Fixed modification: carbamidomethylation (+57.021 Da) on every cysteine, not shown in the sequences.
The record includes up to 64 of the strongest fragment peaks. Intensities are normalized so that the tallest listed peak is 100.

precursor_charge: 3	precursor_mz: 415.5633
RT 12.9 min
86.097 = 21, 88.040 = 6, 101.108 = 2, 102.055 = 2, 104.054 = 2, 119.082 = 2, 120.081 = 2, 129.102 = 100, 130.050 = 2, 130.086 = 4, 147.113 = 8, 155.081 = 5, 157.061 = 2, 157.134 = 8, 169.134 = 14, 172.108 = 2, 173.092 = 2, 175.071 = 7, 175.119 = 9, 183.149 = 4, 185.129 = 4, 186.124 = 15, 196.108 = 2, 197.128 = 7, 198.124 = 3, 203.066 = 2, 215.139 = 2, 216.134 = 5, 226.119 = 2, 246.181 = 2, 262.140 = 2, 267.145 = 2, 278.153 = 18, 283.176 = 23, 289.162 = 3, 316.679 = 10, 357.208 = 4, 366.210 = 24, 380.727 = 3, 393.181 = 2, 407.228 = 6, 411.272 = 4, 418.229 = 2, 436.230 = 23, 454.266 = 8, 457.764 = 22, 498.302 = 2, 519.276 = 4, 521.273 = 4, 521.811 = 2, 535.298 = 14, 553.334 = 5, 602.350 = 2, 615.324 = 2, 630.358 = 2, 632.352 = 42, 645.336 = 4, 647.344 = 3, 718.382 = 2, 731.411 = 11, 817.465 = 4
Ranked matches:
1) DSKPGKPVFNR	99%
Formula: C55H89N17O16
From protein: Glutamine--tRNA ligase (glnS, Q1D9U0)
Species: Myxococcus xanthus
Neutral mass: 1243.668 Da
Fragment matches: 88.040 a1+, 101.108 K immonium, 120.081 F immonium, 175.071 a2+, 175.119 y1+, 203.066 b2+, 283.176 internal KPG, 289.162 y2+, 316.679 y5++, 380.727 y6++, 411.272 internal KPGK, 436.230 y3+, 457.764 y8++, 521.811 y9++, 535.298 y4+, 615.324 y5-NH3+, 632.352 y5+, 817.465 y7+
Probable co-eluting peptide: VPLKDMK, 2+, precursor 415.74. Ions: 147.113 y1+, 197.128 b2+, 278.153 y2+, 393.181 y3+, 521.273 y4+, 553.334 b5+, 731.411 y6+

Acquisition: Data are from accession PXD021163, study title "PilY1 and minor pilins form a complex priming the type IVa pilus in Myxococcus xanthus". Species of origin: Myxococcus xanthus DK 1622. The sample: strain: DK1622 derivative. The enzyme used for digestion was trypsin. Data were collected on Q Exactive.